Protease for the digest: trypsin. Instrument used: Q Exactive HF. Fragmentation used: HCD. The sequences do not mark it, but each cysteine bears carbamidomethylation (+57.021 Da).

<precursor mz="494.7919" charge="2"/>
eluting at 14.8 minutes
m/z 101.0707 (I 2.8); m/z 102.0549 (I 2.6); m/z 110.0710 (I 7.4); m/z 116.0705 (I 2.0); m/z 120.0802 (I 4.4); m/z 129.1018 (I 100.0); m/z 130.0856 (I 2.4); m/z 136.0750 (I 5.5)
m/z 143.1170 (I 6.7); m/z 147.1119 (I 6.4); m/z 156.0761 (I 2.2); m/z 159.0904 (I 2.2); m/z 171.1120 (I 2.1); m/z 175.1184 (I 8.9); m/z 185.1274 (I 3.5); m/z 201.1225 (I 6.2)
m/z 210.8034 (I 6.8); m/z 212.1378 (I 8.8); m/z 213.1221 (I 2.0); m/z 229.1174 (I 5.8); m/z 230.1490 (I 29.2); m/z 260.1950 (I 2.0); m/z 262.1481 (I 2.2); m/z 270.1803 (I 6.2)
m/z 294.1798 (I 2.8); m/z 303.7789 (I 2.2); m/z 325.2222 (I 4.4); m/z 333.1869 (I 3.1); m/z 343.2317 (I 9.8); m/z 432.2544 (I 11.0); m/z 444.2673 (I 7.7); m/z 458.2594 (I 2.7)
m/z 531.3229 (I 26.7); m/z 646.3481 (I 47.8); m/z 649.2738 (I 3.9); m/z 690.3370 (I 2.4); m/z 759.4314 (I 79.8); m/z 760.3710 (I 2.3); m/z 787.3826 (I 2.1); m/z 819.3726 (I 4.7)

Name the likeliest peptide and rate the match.
TKIDVVASR 99%

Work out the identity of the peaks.
int. VA-CO: 143.1170
int. VA: 171.1120
y1: 175.1184
int. ID-CO: 201.1225
b2-H2O: 212.1378
b2-NH3: 213.1221
int. ID: 229.1174
b2: 230.1490
y2: 262.1481
int. VVA: 270.1803
b3-H2O: 325.2222
y3: 333.1869
b3: 343.2317
y4: 432.2544
y8^2: 444.2673
b4: 458.2594
y5: 531.3229
y6: 646.3481
y7: 759.4314

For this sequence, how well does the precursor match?
The calculated value is m/z 494.7929, and the resulting error is -2.1 ppm.

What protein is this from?
Fasciclin-2-like isoform X1 (LOC116302270, A0A6P8ILU3, Actinia tenebrosa), residues 61 to 69.

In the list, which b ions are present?
b2, b3 and b4.